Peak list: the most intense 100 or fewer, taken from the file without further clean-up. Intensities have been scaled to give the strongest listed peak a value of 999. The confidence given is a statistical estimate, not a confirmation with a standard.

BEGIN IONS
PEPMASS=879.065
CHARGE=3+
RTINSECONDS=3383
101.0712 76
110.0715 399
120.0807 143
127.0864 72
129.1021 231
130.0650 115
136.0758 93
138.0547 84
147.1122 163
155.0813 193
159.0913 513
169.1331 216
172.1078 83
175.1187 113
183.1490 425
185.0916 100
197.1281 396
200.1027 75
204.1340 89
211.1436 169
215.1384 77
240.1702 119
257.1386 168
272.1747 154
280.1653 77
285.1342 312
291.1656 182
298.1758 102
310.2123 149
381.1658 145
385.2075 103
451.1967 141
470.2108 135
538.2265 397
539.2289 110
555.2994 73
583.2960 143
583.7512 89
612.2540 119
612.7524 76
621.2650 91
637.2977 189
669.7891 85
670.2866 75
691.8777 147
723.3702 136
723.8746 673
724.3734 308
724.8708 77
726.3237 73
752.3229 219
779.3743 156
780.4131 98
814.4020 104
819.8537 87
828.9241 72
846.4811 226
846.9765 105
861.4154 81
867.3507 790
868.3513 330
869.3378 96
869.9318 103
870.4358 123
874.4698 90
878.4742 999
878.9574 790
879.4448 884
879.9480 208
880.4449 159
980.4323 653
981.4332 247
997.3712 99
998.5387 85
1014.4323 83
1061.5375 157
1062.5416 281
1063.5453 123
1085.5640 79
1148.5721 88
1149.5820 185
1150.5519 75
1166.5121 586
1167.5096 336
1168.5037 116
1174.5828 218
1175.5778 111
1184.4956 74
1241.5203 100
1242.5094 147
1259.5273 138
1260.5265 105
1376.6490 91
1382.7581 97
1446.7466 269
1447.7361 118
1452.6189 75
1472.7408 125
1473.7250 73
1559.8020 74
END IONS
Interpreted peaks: 101.0712 -> a1+, 110.0715 -> imm. H, 120.0807 -> imm. F, 127.0864 -> GP-CO internal, 129.1021 -> y1-H2O+, 147.1122 -> y1+, 155.0813 -> GP internal, 159.0913 -> imm. W, 172.1078 -> a2+, 183.1490 -> PI-CO internal, 200.1027 -> b2+, 204.1340 -> y2+, 211.1436 -> PI internal, 257.1386 -> HF-CO internal, 285.1342 -> HF internal, 291.1656 -> y3+, 451.1967 -> y4+, 470.2108 -> ANHF internal, 538.2265 -> y5+, 539.2289 -> y5+ isotope, 621.2650 -> b12-H2O++, 637.2977 -> y6+, 669.7891 -> b13-H2O++, 670.2866 -> b13-H2O++ isotope, 726.3237 -> b14-H2O++, 752.3229 -> y7+, 819.8537 -> b15-NH3++, 867.3507 -> y8+, 868.3513 -> y8+ isotope, 980.4323 -> y9+, 981.4332 -> y9+ isotope, 1014.4323 -> b9+, 1166.5121 -> y10+, 1167.5096 -> y10+ isotope, 1168.5037 -> y10+ 2nd isotope, 1184.4956 -> b11-H2O+, 1241.5203 -> b12-H2O+, 1242.5094 -> b12-NH3+, 1259.5273 -> b12+, 1260.5265 -> b12+ isotope, 1376.6490 -> y12+
First choice: QASANHFEESTGPIWLDDVSC[+57.0215]SGK (confidence 99%)
PTMs: carbamidomethylation on C21; Calculated mass: 2634.1656 Da; Protein match: Neurotrypsin (PRSS12, P56730); Protein's organism: Homo sapiens; Order taken from the database: Q1-A2, S3-E9, S10-G12, P13-I14

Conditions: This one is from Homo sapiens. The sample: material: ejaculated spermatozoa. Peptides were generated by digestion with trypsin. Acquired with HCD fragmentation.